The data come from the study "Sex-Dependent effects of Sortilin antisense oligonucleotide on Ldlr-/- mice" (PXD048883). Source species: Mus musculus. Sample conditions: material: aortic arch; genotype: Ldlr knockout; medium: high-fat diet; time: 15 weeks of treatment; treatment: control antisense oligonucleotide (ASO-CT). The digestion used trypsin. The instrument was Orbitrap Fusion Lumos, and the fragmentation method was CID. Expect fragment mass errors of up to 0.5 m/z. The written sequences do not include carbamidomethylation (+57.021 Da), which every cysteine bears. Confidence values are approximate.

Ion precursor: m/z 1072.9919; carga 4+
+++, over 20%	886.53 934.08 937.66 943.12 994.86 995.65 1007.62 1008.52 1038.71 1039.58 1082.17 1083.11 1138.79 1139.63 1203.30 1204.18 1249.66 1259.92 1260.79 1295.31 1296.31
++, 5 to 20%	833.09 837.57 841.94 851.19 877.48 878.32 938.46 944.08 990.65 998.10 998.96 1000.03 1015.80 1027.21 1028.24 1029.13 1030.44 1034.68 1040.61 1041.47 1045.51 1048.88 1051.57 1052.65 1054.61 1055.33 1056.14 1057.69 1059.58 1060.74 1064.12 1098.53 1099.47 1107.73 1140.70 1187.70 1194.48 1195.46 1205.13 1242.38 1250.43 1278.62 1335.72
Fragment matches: 1038.71: y_18++, 1082.17: y_19++ +S, 1138.79: y_20++ +L, 1203.30: y_21++ +E, 1259.92: y_22++ +I, 1295.31: y_23++ +A, 886.53: b_17++, 943.12: b_18++ +I, 1007.62: b_19++ +E, 1064.12: b_20++ +L, 1107.73: b_21++ +S
Candidates:
* EGDELGEGERPEDDTAAIELSSDEAVEVEEVIEESRAER, probability 90%
Modified residues: none; Formula: C174H278N48O78; Mass error: +2.9 ppm; Bond coverage: 6 of 38; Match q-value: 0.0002; Taxon: Mus musculus; Stretches of unproven order: E1-A16, S22-R39